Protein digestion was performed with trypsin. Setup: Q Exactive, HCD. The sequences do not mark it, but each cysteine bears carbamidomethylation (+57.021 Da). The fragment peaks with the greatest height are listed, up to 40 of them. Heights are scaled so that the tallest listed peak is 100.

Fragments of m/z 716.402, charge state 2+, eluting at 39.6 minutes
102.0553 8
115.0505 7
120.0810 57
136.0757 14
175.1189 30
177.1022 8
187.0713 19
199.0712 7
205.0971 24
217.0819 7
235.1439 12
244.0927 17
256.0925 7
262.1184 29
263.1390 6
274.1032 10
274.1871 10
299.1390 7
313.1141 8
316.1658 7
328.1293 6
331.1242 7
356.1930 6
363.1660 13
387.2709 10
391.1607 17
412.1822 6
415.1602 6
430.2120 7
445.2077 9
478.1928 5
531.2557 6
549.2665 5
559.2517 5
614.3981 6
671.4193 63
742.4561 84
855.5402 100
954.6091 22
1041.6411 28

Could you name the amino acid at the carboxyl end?
Arginine (R).

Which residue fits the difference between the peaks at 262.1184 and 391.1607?
The observed gap, 129.0423, agrees with the residue mass of glutamate (E), 129.0426.

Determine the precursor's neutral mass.
Neutral mass = 2 × (m/z − 1.00728) = 1430.789 Da.

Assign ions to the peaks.
immonium E: 102.0553
internal GG: 115.0505
immonium F: 120.0810
y1+: 175.1189
a2+: 177.1022
internal GE: 187.0713
internal ES-H2O: 199.0712
b2+: 205.0971
internal ES: 217.0819
internal GGE: 244.0927
internal GES-H2O: 256.0925
b3+: 262.1184
internal GES: 274.1032
y2+: 274.1871
internal GGES: 331.1242
internal LAGN: 356.1930
a4+: 363.1660
y3+: 387.2709
b4+: 391.1607
b5+: 478.1928
b6-H2O+: 559.2517
y5+: 614.3981
y6+: 671.4193
y7+: 742.4561
y8+: 855.5402
y9+: 954.6091
y10+: 1041.6411

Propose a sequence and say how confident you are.
- FGGESVLAGNIIVR	almost certain

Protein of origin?
Large ribosomal subunit protein bL27 (rpmA, B6EL42), residues 26 to 39.

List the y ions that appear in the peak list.
y1, y2, y3, y5, y6, y7, y8, y9 and y10.

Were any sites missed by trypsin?
Zero.

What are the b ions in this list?
b2, b3, b4 and b5.